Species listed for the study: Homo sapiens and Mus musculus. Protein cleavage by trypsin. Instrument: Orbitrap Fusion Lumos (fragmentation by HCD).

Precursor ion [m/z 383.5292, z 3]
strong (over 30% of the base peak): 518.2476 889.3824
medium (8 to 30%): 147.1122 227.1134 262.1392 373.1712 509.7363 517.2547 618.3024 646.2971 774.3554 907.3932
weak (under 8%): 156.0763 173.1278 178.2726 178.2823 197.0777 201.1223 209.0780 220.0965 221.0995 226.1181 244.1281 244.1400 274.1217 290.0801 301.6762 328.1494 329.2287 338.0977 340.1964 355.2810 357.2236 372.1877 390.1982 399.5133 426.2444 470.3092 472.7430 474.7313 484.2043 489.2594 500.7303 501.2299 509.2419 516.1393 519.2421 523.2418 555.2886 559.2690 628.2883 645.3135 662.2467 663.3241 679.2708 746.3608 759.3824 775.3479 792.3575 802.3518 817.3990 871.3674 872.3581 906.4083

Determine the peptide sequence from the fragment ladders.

The neutral mass is 1147.566 Da for the 3+ precursor at m/z 383.5292.

y ladder (C-terminus first), start = water + proton (19.018):
y1 147.1122: +128.0944 = K
y2 262.1392: +115.0270 = D
y3 390.1982: +128.0590 = Q
y4 519.2421: +129.0439 = E
y5 679.2708: +160.0287 = C(+57.02)
y6 792.3575: +113.0867 = L/I
Last y ion to MH+: 356.22 = a gap (residues unknown)

Take a proton (1.007) as the start and read the b series from the N-terminus:
b2 201.1223: +200.1150 = a gap that could be L/I + S, or T + V
b3 357.2236: +156.1013 = R
b4 470.3092: +113.0856 = L/I
b6 759.3824: +289.0732 = a gap that could be C(+57.02) + E
Final b -> MH+ less water: 371.18 = a gap (residues unknown)

Together the steps give [gap 200.1150]RLC[+57.0215]EQDK, with each open stretch written as its mass. Leu and Ile weigh the same, so both are written L.

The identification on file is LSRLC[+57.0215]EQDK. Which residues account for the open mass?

200.1150: LS, 200.116 by calculation
Total: 1147.566 Da calculated, 1147.566 Da from the precursor.

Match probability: 99%
Peak assignments: 147.1122 [y1+] | 262.1392 [y2+] | 390.1982 [y3+] | 519.2421 [y4+] | 679.2708 [y5+] | 792.3575 [y6+] | 474.7313 [y7++] | 518.2476 [y8++] | 201.1223 [b2+] | 357.2236 [b3+] | 470.3092 [b4+] | 759.3824 [b6+] | 244.1281 [y2-H2O+] | 372.1877 [y3-H2O+] | 373.1712 [y3-NH3+] | 501.2299 [y4-H2O+] | 662.2467 [y5-NH3+] | 509.2419 [y8-H2O++] | 509.7363 [y8-NH3++] | 340.1964 [b3-NH3+] | 173.1278 [a2+] | 329.2287 [a3+] | 244.1400 [internal SR] | 274.1217 [internal LC[+57.0215]] | 290.0801 [internal C[+57.0215]E] | 517.2547 [internal SRLC[+57.0215]] | 559.2690 [internal RLC[+57.0215]E]